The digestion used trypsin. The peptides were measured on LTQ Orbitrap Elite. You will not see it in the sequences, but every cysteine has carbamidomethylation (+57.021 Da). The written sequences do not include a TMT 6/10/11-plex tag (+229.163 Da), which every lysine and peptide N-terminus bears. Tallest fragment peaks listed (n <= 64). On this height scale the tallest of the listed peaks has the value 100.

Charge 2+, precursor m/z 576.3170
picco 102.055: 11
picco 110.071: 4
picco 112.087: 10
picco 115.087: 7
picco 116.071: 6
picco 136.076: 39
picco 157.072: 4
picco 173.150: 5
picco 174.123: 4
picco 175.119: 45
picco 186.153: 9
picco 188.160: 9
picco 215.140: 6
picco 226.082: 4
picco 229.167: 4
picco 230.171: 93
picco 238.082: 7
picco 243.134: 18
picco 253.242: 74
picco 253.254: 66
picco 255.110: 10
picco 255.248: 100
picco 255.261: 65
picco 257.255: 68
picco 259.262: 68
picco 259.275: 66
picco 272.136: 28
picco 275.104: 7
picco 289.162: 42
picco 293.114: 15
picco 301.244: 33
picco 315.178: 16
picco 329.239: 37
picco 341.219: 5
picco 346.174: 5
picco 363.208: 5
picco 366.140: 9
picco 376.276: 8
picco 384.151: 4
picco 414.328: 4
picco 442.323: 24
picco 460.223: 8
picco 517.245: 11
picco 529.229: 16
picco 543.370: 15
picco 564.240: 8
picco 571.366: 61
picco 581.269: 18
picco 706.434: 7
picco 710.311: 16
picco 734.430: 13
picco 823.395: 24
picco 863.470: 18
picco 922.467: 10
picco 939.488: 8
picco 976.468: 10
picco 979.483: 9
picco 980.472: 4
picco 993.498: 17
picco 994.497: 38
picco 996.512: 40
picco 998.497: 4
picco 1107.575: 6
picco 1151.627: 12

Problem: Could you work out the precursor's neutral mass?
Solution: 1150.619 Da. Working: subtract the proton mass 1.00728 from the m/z, then multiply by 2.

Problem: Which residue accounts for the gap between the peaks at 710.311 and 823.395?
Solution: The spacing of 113.084 matches leucine or isoleucine (L/I), whose residue mass is 113.084.

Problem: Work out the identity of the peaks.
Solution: y1 +R 175.119; y2 +N 289.162; y4 +YE 581.269; y5 +E 710.311; y6 +I 823.395; b1 +V 329.239; b2 +I 442.323; b3 +E 571.366; b4 +Y 734.430; b5 +E 863.470; y2-NH3 272.136; y4-NH3 564.240; a1 301.244; a2 414.328; a3 543.370; a4 706.434; parent 1151.627; imm. E 102.055; imm. R-NH3 112.087; imm. Y 136.076; cleaved tag 230.171

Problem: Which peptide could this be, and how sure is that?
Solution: VIEYENR
Estimated confidence: 99%

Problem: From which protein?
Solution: EF-hand domain-containing protein (MGAL_10B050370, A0A8B6DXN5), residues 165 to 171.

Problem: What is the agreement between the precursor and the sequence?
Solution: Error in ppm: +0.8 (calculated m/z 576.3165).

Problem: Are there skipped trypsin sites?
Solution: It has none.

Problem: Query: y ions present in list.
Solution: y1, y2, y4, y5 and y6.